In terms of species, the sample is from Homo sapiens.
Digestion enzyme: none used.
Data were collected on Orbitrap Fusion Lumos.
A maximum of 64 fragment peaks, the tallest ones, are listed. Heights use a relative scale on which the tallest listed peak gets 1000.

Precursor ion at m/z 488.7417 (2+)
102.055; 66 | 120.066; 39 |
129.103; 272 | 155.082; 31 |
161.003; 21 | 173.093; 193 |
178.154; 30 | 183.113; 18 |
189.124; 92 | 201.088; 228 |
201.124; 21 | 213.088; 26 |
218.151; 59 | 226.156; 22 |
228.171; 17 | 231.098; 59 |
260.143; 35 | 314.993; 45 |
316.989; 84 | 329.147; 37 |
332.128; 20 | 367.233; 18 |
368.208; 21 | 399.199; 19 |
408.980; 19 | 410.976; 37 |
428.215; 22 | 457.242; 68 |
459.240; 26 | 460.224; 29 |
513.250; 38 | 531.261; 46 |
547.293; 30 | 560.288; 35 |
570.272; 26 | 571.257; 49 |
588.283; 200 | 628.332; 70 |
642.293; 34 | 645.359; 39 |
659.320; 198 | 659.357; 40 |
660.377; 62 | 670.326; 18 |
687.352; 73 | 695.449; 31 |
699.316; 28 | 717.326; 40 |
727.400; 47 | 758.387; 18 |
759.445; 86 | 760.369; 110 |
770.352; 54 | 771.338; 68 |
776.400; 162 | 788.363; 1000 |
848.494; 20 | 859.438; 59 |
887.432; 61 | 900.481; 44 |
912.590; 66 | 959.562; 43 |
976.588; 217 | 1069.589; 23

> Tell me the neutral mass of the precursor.
975.469 Da = 2 × (m/z − 1.00728).

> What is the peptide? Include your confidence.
{"AEMKAQEVA": "high, 99%"}

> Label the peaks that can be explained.
102.055 [immonium E]; 173.093 [a2]; 189.124 [y2]; 201.088 [b2]; 260.143 [internal MK]; 329.147 [internal AQE]; 332.128 [b3]; 428.215 [y4-H2O]; 457.242 [internal KAQE]; 459.240 [internal MKAQ]; 460.224 [b4]; 513.250 [b5-H2O]; 531.261 [b5]; 628.332 [y6-NH3]; 642.293 [b6-NH3]; 645.359 [y6]; 659.320 [b6]; 758.387 [y7-H2O]; 760.369 [a7]; 770.352 [b7-H2O]; 771.338 [b7-NH3]; 776.400 [y7]; 788.363 [b7]; 859.438 [a8]; 887.432 [b8]

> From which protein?
pre-rRNA 2'-O-ribose RNA methyltransferase FTSJ3 (FTSJ3, Q8IY81), residues 373 to 381.

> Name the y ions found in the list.
y2, y6 and y7.

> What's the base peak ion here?
Peak at m/z 788.363, assigned b7: the first 7 residues (AEMKAQE), charge 1+.

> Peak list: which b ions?
b2, b3, b4, b5, b6, b7 and b8.